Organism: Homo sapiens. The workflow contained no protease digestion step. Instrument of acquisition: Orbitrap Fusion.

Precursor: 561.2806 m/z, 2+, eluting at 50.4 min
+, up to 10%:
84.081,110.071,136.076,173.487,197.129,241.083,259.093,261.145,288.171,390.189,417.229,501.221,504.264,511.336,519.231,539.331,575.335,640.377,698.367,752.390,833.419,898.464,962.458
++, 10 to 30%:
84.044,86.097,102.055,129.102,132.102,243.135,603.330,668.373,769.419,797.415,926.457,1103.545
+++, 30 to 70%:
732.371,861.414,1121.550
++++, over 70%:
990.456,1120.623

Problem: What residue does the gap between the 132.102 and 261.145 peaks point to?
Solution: The two peaks differ by 129.043; this matches glutamate (E), residue mass 129.043.

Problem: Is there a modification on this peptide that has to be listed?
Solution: Yes, it has oxidation on M3.

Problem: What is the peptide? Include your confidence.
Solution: RLM(ox)SVEEEL
Confidence in the match: confident

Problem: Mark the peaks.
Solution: 990.456 = b8, 861.414 = b7, 732.371 = b6, 1121.550 = parent, 603.330 = b5, 86.097 = imm L/I, 132.102 = y1, 102.055 = imm E, 243.135 = y2-H2O, 797.415 = b7-CH4SO, 84.044 = imm E-H2O, 668.373 = b6-CH4SO, 926.457 = b8-CH4SO, 833.419 = a7, 575.335 = a5, 241.083 = int EE-H2O, 417.229 = b3, 261.145 = y2, 259.093 = int EE, 504.264 = b4, 519.231 = y4, 390.189 = y3, 962.458 = a8, 539.331 = b5-CH4SO, 501.221 = y4-H2O

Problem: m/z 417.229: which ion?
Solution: m/z 417.229 corresponds to b3, i.e. the first 3 residues (RLM), charge 1+.